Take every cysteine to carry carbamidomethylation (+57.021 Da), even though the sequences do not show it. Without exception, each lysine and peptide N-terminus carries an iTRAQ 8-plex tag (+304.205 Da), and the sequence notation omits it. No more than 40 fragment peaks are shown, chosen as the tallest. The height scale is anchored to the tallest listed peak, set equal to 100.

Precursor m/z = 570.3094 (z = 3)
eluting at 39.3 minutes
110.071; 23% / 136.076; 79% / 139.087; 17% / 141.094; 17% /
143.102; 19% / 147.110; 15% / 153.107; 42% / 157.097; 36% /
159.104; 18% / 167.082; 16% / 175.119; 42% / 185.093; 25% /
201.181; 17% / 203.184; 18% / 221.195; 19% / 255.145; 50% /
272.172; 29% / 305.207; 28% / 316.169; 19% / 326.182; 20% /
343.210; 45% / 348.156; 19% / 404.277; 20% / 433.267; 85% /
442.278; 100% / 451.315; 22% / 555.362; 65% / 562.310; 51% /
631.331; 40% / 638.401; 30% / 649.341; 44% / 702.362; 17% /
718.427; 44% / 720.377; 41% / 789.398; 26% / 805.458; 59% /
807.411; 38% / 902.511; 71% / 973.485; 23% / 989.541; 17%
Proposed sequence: QESASPSYLVAPR
Probability correct: 0.99
Also possible: none in contention
Mods: only the fixed ones | Theoretical neutral mass: 1707.9099 Da | Error: -2.0 ppm | Intensity explained: 76% | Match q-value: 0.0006 | Protein match: Synaptopodin-2 (SYNPO2, A0A4X1V8J5) | Protein's organism: Sus scrofa | Observed mass: 1707.906 Da | Order taken from the database: none
Interpreted peaks: immonium Y = 136.076 | internal SP-CO = 157.097 | internal SP-H2O = 167.082 | y1 = 175.119 | internal SP = 185.093 | y2-NH3 = 255.145 | y2 = 272.172 | y3-NH3 = 326.182 | y3 = 343.210 | internal PSY = 348.156 | b1 = 433.267 | y4 = 442.278 | y5 = 555.362 | b2 = 562.310 | b3-H2O = 631.331 | b3 = 649.341 | y6 = 718.427 | b4 = 720.377 | b5-H2O = 789.398 | y7 = 805.458 | b5 = 807.411 | y8 = 902.511 | b7-H2O = 973.485 | y9 = 989.541

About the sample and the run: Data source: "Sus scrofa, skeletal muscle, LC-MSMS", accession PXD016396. This one is from Sus scrofa domesticus. Experimental condition: run type: fraction series; strain: Duroc x Landrace x Large White crossbred; material: longissimus dorsi skeletal muscle; multiplexed diets: control (1.31% lysine), lysine deficiency (0.83% lysine), lysine rescue, pooled reference; fraction: 14. The enzyme used for digestion was trypsin. Instrument: Orbitrap Fusion (fragmentation by HCD).